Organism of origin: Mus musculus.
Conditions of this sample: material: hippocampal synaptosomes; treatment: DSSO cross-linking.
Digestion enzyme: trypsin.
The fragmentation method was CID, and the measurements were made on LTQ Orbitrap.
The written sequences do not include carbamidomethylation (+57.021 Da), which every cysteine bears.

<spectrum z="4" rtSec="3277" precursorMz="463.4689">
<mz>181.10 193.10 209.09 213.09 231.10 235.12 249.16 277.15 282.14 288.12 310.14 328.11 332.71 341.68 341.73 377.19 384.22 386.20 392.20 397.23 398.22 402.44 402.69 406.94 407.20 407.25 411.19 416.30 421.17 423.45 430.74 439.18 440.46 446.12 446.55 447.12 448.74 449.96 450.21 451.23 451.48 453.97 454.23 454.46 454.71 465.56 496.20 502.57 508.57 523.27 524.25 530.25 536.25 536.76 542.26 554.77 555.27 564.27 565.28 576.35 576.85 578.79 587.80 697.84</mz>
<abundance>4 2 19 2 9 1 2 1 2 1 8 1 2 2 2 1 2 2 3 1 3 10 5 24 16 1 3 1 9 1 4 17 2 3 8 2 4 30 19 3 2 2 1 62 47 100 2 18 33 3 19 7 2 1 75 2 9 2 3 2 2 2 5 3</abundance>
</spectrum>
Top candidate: EPTEGYEHDETFLRK - firm, 99%
Molecular formula: C81H119N21O29
Theoretical neutral mass: 1849.8483 Da
Mass error: -1.0 ppm
Bond coverage: 9 of 14
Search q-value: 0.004
From protein: Multifunctional methyltransferase subunit TRM112-like protein (Trmt112, Q9DCG9)
Location: 69-83
Measured neutral mass: 1849.846 Da
Ions assigned: {"y(3)": 416.30, "y(5)++": 332.71, "y(6)++": 397.23, "y(8)++": 523.27, "y(9)++": 587.80, "y(9)+++": 392.20, "y(10)+++": 446.55, "y(11)++": 697.84, "y(11)+++": 465.56, "y(12)+++": 508.57, "y(13)+++": 542.26, "y(13)++++": 406.94, "y(9)-H2O++": 578.79, "b(2)-H2O": 209.09, "b(3)-H2O": 310.14, "b(4)-H2O": 439.18, "b(5)-H2O": 496.20, "int TE-H2O": 213.09, "int TE": 231.10, "int TEG": 288.12, "y(13)++++ iso1": 407.20}